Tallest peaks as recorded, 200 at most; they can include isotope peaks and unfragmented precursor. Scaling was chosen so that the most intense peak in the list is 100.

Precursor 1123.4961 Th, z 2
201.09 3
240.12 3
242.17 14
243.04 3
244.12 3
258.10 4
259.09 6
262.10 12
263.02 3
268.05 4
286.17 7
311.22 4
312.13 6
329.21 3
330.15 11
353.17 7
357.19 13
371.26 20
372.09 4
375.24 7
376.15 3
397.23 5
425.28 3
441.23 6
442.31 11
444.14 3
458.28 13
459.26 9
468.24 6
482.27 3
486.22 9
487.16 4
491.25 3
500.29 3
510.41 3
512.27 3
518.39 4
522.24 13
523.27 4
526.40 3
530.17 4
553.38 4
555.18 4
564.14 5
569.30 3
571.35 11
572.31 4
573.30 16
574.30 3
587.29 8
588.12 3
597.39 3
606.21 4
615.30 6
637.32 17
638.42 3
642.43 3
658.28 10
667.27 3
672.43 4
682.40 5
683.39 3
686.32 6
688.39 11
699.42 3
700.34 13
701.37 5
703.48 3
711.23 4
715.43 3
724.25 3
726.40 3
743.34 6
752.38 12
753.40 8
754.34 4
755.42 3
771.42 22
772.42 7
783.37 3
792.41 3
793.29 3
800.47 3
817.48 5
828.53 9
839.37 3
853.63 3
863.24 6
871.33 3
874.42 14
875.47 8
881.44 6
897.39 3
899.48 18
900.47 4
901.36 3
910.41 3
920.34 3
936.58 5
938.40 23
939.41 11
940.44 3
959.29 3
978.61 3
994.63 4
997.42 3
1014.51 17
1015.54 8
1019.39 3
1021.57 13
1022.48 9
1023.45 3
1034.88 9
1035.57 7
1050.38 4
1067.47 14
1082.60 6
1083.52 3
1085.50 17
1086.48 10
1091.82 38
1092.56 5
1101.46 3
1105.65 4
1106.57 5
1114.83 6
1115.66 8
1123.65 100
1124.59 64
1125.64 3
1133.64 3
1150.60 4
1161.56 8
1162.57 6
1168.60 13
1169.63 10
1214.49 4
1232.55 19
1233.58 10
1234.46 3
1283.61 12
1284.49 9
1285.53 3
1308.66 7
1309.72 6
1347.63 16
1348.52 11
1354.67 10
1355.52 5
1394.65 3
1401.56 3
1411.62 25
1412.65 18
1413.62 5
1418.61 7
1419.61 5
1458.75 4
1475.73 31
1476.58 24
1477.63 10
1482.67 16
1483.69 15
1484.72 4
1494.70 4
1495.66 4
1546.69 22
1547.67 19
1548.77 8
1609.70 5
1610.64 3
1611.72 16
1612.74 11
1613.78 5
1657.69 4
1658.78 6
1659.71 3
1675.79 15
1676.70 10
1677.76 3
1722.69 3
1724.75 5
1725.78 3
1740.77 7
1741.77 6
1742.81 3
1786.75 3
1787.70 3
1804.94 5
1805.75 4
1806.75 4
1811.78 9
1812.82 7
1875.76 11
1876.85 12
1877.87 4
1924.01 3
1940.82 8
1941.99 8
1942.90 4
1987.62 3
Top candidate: LKEAEEAGADFFGEDDM[Oxidation]IDK, probability 0.99
Mods: oxidation on M17
Formula: C96H144N22O38S
Calculated mass: 2244.9733 Da
Matched intensity: 38%
Bonds covered: 16 of 19
Neutral mass: 2244.978 Da
Stretches of unproven order: L1-K2, G13-E14, D19-K20
Labelled peaks: y13 (1475.73); y13 isotope (1476.58); y8 (938.40); b7 (771.42); y14 (1546.69); b3 (371.26); y10 (1232.55); y14 isotope (1547.67); b9 (899.48); y5 (637.32); b10 (1014.51); y9 (1085.50); y11 (1347.63); y15 (1675.79); b2 (242.17); y4 (522.24); b6 (700.34); y17 isotope (1876.85); y6 (752.38); y2 (262.10); y11 isotope (1348.52); y17 (1875.76); y8 isotope (939.41); b4 (442.31); b5 (571.35); y9 isotope (1086.48); y15 isotope (1676.70); y10 isotope (1233.58); b8 (828.53); b11 (1161.56); b10 isotope (1015.54); b7 isotope (772.42); b12 (1308.66); b3-H2O (353.17); y12 (1418.61); y3 (375.24); b11 isotope (1162.57); b12 isotope (1309.72); b6 isotope (701.37); y12 isotope (1419.61); b6-H2O (682.40); b15 (1609.70); b16 (1724.75); b5-H2O (553.38); y15-H2O (1657.69); y4 isotope (523.27); b14 (1494.70); y10-H2O (1214.49); b3 isotope (372.09); b5 isotope (572.31); b9 isotope (900.47); a6 (672.43); b14 isotope (1495.66); a8 (800.47); y16-H2O (1786.75); b16 isotope (1725.78); b4-NH3 (425.28); y5 isotope (638.42); b10-NH3 (997.42); b15 isotope (1610.64); y12-NH3 (1401.56)

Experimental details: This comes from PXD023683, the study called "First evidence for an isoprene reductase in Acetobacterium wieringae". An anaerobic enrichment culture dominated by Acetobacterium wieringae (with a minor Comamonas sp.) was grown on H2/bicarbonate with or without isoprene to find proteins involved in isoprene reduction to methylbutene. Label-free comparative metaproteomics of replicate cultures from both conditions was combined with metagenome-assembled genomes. Proteolysis was carried out with trypsin. Instrument: Orbitrap Fusion Lumos, HCD. MS2 resolution: low (0.5 m/z tolerance).